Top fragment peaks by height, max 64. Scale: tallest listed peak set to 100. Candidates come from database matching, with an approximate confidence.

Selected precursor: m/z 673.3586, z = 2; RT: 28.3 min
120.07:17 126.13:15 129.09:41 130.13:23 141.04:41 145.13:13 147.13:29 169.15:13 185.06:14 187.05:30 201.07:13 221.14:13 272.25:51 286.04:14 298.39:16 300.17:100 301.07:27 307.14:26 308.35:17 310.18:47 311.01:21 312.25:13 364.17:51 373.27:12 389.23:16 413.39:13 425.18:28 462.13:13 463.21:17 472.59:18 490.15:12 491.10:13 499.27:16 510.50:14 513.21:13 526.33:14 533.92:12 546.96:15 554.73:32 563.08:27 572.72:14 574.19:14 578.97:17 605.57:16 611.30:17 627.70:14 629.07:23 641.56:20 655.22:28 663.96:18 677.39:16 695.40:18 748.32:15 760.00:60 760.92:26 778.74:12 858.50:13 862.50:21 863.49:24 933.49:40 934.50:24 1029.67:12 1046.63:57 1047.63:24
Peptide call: IWIANAGEGTVSK
Probability correct: 0.99
Other candidates: none
Formula: C60H96N16O19 | Theoretical neutral mass: 1344.7038 Da | Matched intensity: 29% | Backbone bonds with an ion: 6 of 12 | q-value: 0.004 | Protein match: Kelch repeat-containing protein (Ccel_1097, B8HZV6) | Protein positions: 533-545 | Taxon: Ruminiclostridium cellulolyticum | Order not fixed by the main ion series: I1-W2, G7-S12
Peak assignments:
300.17	b2
1046.63	y11
272.25	a2
129.09	y1-H2O
933.49	y10
147.13	y1
934.50	y10 iso1
1047.63	y11 iso1
862.50	y9
677.39	y7
748.32	y8
413.39	b3

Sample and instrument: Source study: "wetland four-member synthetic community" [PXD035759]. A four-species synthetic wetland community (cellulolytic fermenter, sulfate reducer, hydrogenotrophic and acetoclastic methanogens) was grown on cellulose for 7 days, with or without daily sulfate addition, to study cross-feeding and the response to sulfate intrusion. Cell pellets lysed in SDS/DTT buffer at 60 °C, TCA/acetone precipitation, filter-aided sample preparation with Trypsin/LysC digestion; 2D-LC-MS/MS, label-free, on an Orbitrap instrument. Recorded for this sample: organism: Ruminiclostridium cellulolyticum + Desulfovibrio vulgaris + Methanospirillum hungatei + Methanosaeta concilii; strain: H10 + Hildenborough + JF-1 + GP6; material: cells (quad-culture cell pellet); medium: modified VM medium with 10 g/L cellulose. The proteins underwent trypsin digestion. Fragmentation by HCD; spectra measured on LTQ Orbitrap Elite. Fragments were measured at unit resolution, so match them within 0.5 m/z.